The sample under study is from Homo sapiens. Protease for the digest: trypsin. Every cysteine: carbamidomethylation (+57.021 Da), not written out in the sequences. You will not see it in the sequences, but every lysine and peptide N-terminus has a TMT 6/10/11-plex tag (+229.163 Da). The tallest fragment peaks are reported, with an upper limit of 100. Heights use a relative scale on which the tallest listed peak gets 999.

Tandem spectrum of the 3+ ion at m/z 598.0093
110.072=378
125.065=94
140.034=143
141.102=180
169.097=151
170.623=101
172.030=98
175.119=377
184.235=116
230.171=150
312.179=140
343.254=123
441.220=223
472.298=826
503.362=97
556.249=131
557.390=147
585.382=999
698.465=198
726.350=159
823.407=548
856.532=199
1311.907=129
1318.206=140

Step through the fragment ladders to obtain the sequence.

The 3+ precursor ion, m/z 598.0093, has neutral mass 1791.006 Da.

For the y series, read from the C-terminus and start from water plus a proton (19.018):
y1 175.119: +156.101 = R
y2 312.179: +137.060 = H
y3 441.220: +129.041 = E
y4 556.249: +115.029 = D
y6 726.350: +170.101 = a gap, perhaps A + V, or G + L/I
y7 823.407: +97.057 = P
Between the last y ion and the whole peptide (MH+): 968.61 = a stretch of undetermined residues

Reading from the N-terminal end, the b series starts at a proton (1.007):
b1 343.254: +342.247 = L/I with the terminal +229.16
b2 472.298: +129.044 = E
b3 585.382: +113.084 = L/I
b4 698.465: +113.083 = L/I
b6 856.532: +158.067 = a gap, perhaps A + S, or G + T

From b 856.532, y 823.407 and the neutral mass: 113.08 = L/I

Putting the steps together: LELL[158.067 Da]LP[170.101 Da]DEHR. This is not a full sequence. Leu and Ile weigh the same, so both are written L.

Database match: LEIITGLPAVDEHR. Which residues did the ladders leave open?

158.067 = TG (calculated 158.069)
170.101 = AV (calculated 170.106)
Peptide mass: 1791.009 Da (calculated).

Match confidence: 99%
Fragment assignments: 175.119 y1+; 312.179 y2+; 441.220 y3+; 556.249 y4+; 726.350 y6+; 823.407 y7+; 343.254 b1+; 472.298 b2+; 585.382 b3+; 698.465 b4+; 856.532 b6+; 557.390 a3+; 141.102 internal-PA-CO; 169.097 internal-PA; 110.072 immonium H; 230.171 cleaved tag